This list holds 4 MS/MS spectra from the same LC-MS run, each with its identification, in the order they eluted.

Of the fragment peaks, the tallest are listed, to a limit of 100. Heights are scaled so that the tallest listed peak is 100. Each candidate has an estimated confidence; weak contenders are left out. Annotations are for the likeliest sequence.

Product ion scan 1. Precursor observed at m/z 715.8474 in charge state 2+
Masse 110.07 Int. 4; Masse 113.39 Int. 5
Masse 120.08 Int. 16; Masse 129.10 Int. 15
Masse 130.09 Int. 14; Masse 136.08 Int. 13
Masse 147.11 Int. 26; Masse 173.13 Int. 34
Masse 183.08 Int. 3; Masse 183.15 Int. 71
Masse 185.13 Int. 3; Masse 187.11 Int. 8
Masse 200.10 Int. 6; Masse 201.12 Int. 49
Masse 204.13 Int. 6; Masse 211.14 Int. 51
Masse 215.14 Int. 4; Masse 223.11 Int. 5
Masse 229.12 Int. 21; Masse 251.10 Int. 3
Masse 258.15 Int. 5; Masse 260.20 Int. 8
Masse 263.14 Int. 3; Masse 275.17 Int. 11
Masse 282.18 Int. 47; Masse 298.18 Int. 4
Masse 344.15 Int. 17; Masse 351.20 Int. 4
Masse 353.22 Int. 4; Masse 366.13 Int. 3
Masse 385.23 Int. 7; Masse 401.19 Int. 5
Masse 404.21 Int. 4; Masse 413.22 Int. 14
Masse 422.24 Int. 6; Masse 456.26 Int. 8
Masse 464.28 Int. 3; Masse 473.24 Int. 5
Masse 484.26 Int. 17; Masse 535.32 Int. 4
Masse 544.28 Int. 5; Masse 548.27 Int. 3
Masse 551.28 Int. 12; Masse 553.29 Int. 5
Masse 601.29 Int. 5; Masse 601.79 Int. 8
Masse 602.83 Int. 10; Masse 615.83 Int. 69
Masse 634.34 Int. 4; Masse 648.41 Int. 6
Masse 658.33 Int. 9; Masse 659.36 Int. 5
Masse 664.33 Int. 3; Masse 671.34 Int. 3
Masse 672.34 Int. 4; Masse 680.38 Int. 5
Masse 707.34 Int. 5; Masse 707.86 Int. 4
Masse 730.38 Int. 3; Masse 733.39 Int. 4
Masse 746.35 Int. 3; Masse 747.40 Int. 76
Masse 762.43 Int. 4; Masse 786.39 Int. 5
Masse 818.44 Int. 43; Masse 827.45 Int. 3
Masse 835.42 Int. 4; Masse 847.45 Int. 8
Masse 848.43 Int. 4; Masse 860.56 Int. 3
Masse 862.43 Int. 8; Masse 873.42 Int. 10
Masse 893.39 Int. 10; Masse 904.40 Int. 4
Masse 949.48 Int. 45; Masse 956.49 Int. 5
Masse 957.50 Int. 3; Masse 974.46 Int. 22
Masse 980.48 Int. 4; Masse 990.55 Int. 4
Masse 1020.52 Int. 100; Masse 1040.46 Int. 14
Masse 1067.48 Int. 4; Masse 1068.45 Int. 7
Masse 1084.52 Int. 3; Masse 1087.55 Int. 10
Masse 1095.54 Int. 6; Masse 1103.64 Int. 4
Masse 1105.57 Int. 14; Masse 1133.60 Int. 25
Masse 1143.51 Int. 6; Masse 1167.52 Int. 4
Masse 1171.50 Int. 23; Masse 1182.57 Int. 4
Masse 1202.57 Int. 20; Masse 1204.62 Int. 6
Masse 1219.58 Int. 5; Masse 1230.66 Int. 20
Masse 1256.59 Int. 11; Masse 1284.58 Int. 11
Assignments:
y1 +K	147.11
y2 +I	260.20
y6	786.39
y7 +S	873.42
y8 +T	974.46
y9 +I	1087.55
y9++	544.28
y10 +D	1202.57
y10++	601.79
y11++ +I	658.33
b2 +DI	229.12
b3 +D	344.15
b8	893.39
b9 +F	1040.46
b10 +M	1171.50
b11 +I	1284.58
y1-H2O	129.10
y1-NH3	130.09
a2	201.12
a10	1143.51
a11	1256.59
precursor-NH3++	707.34
F immonium	120.08
Best match: DIDITSPEFMIK + a sodium ion in place of a proton (+21.982 Da) (site open)
Confidence: high
Protein's organism: Mus musculus

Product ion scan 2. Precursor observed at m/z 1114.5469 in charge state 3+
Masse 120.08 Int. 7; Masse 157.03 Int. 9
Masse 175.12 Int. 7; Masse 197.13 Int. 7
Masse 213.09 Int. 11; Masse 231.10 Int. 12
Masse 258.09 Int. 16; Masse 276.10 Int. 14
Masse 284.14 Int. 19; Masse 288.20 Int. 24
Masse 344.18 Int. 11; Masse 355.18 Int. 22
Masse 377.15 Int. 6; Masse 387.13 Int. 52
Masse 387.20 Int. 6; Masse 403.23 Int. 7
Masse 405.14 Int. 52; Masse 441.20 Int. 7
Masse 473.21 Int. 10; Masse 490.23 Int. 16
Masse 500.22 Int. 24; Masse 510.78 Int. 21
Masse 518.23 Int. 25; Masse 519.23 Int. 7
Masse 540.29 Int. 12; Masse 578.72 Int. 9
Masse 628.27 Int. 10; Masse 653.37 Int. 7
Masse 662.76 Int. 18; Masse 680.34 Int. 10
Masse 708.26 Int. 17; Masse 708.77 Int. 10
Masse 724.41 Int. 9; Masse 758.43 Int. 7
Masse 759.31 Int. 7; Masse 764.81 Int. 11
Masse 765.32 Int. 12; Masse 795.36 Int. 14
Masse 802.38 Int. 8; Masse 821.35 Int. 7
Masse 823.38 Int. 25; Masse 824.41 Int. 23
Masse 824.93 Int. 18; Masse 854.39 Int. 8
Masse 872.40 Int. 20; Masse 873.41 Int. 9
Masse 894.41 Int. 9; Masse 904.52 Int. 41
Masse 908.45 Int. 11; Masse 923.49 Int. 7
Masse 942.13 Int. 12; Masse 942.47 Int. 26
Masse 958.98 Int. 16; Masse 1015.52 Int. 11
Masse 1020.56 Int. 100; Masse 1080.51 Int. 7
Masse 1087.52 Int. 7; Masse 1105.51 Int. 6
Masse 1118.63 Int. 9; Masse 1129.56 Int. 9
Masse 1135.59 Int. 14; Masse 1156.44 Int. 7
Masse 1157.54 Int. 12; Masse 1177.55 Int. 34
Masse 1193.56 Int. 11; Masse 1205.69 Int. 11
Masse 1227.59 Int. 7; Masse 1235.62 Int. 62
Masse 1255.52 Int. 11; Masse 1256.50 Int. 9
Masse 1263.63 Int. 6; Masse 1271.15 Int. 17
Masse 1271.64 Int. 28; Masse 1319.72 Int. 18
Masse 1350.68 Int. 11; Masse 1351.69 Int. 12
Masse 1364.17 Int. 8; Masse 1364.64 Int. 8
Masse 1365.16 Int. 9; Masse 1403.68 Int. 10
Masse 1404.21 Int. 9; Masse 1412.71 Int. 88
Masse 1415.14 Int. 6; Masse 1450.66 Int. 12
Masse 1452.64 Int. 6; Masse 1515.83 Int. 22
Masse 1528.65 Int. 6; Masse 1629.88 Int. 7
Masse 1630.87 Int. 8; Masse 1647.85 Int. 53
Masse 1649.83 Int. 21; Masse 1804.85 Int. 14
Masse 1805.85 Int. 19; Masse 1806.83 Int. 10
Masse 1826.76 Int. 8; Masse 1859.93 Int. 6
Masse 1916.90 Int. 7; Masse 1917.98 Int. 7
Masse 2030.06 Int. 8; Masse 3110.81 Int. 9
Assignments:
y1 +R	175.12
y2 +L	288.20
y3 +D	403.23
y4 +H	540.29
y5 +L	653.37
y6 +A	724.41
y9 +GAA	923.49
y10 +P	1020.56
y10++	510.78
y11 +D	1135.59
y12 +Q	1263.63
y13 +S	1350.68
y16 +PSL	1647.85
y16++	824.41
y18 +PD	1859.93
y19++ +G	958.98
y20 +L	2030.06
y20++	1015.52
y22++ +LD	1129.56
y24++ +PD	1235.62
y25++ +A	1271.15
y26++ +W	1364.17
y27++ +P	1412.71
b3 +CAT	276.10
b4 +E	405.14
b5 +L	518.23
b8 +PWA	872.40
y17-NH3++	873.41
y27-H2O++	1403.68
y27-NH3++	1404.21
b3-H2O	258.09
b4-H2O	387.13
b5-H2O	500.22
b8-H2O	854.39
a4	377.15
a5	490.23
PD internal	213.09
TE internal	231.10
PW internal	284.14
TEL internal	344.18
PWA internal	355.18
PDLD internal	441.20
PWAPDL internal	680.34
y13 iso1	1351.69
Best match: CATELPWAPDLDLGPDPSLSQDPGAAALHDLR
Confidence: very high
Formula: C146H225N39O49S
Share of listed intensity explained: 57%
Protein's organism: Mus musculus

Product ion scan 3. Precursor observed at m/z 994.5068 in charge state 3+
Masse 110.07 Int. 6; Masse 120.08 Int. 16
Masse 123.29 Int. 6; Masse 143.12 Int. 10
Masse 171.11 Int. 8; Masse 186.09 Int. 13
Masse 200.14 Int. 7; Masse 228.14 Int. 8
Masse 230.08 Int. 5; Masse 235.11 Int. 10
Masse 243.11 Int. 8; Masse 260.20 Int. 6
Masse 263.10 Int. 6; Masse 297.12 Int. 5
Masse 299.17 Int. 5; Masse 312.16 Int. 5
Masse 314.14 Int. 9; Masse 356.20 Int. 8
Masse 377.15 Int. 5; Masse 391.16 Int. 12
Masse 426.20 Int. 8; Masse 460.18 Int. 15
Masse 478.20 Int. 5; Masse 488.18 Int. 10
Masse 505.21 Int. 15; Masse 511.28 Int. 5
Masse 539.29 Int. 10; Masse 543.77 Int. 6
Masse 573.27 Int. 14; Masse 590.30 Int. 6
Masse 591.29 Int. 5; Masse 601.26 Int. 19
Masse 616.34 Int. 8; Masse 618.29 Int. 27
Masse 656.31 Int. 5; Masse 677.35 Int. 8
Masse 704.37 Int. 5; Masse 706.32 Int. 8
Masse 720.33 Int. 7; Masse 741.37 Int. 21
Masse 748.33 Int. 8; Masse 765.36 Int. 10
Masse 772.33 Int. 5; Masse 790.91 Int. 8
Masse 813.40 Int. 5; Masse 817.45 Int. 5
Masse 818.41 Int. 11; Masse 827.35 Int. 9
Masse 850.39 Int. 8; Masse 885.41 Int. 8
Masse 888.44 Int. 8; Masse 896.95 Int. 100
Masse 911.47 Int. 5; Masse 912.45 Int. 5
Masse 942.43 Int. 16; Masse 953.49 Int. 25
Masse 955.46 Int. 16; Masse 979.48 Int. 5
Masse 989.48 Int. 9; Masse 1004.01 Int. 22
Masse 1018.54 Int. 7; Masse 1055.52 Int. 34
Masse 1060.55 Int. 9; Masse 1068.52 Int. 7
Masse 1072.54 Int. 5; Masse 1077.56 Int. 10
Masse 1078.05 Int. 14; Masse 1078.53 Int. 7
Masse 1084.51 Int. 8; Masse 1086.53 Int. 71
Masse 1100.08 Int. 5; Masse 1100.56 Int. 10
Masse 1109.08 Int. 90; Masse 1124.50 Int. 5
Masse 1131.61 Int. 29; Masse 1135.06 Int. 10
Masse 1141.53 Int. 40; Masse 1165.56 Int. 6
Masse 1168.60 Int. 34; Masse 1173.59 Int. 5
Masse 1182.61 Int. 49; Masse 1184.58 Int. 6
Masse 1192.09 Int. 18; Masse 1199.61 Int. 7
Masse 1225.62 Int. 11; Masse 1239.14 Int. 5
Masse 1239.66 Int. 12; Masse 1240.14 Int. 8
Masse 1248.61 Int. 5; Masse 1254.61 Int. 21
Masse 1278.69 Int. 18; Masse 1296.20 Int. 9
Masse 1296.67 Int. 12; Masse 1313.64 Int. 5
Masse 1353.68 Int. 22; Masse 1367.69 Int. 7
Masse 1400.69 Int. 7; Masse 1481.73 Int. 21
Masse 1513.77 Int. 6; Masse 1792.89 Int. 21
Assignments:
y2 +LK	260.20
y6	706.32
y9 +PSV	989.48
y10 +P	1086.53
y10++	543.77
y11 +I	1199.61
y12 +N	1313.64
y13 +S	1400.69
y14 +L	1513.77
y20++	1060.55
y21++ +P	1109.08
y22++ +F	1182.61
y23++ +I	1239.14
y24++ +N	1296.20
b2 +N(deam)F	263.10
b3 +Q	391.16
b4 +N	505.21
b5 +I	618.29
b6 +F	765.36
y10-H2O	1068.52
y21-H2O++	1100.08
y21-NH3++	1100.56
b4-NH3	488.18
b5-NH3	601.26
b6-NH3	748.33
b8-NH3	942.43
b22-NH3++	1173.59
a2	235.11
a5	590.30
QNI internal	356.20
H immonium	110.07
F immonium	120.08
Best match: N(deam)FQNIFPPSATLHLSNIPPSVSEDDLK
Confidence: high
Formula: C134H205N33O44
Share of listed intensity explained: 36%
Protein's organism: Mus musculus

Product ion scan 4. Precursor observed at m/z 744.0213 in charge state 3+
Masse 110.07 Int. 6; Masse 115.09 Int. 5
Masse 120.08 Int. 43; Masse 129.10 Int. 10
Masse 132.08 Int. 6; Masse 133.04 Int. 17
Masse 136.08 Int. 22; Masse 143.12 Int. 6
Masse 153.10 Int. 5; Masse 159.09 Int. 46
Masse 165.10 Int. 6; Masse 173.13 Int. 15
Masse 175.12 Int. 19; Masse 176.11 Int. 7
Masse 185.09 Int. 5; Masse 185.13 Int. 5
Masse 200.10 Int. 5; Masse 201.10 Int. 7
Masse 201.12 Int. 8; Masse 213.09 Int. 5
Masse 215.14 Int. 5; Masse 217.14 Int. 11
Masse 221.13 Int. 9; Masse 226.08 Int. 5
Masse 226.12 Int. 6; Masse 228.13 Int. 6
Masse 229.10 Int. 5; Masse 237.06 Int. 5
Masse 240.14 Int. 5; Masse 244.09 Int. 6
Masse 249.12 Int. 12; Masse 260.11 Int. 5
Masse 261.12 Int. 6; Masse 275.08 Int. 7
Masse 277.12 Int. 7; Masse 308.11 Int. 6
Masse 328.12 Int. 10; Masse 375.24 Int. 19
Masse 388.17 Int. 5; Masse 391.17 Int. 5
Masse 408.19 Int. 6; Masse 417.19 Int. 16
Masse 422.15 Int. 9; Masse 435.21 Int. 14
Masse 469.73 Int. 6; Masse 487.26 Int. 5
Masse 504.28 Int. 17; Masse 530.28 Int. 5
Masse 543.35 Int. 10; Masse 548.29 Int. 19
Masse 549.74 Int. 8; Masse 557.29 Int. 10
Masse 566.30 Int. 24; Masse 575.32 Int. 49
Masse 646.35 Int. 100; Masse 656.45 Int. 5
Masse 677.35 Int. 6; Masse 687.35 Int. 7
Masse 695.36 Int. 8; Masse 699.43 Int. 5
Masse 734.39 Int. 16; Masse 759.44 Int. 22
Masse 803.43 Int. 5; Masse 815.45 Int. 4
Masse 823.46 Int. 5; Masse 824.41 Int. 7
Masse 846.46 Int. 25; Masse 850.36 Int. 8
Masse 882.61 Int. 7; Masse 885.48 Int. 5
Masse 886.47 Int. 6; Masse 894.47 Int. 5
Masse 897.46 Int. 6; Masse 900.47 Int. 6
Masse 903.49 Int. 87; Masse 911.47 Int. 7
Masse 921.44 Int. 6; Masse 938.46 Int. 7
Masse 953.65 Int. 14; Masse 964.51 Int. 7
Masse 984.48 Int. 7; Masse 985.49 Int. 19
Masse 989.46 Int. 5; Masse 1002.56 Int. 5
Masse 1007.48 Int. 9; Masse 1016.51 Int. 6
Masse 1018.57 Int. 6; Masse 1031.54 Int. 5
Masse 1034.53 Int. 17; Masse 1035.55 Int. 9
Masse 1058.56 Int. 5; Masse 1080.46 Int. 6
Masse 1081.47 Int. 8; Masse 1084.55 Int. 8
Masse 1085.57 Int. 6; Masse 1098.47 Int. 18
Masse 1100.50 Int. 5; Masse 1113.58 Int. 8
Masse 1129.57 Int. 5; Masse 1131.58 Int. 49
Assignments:
y1 +R	175.12
y3 +SI	375.24
y4 +E	504.28
y5 +A	575.32
y6 +A	646.35
y7 +L	759.44
y8 +S	846.46
y9 +G	903.49
y10 +M	1034.53
y11 +P	1131.58
y11++	566.30
b2 +FT	249.12
b3 +W	435.21
b4 +L	548.29
b5 +F	695.36
b6 +E	824.41
b7 +N	938.46
b8 +C(cam)	1098.47
y9-H2O	885.48
y9-NH3	886.47
y10-H2O	1016.51
y11-H2O	1113.58
y11-H2O++	557.29
b3-H2O	417.19
b4-H2O	530.28
b5-H2O	677.35
b8-H2O	1080.46
a2	221.13
SL-CO internal	173.13
LA internal	185.13
PM-CO internal	201.10
SL internal	201.12
EN-H2O internal	226.08
PM internal	229.10
EN internal	244.09
NC(cam) internal	275.08
FE internal	277.12
F immonium	120.08
C(cam) immonium	133.04
W immonium	159.09
b8-H2O iso1	1081.47
Best match: FTWLFENC(cam)PMGSLAAESIR as its M+1 isotope
Confidence: very high
Formula: C100H149N25O29S2
Share of listed intensity explained: 65%
Protein's organism: Mus musculus

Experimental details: organism=Mus musculus. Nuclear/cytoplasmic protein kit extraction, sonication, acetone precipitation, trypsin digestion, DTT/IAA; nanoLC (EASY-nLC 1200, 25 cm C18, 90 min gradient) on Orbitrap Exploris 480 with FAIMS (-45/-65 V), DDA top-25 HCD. The proteins had been digested by trypsin. Run on Orbitrap Exploris 480, fragmented with HCD.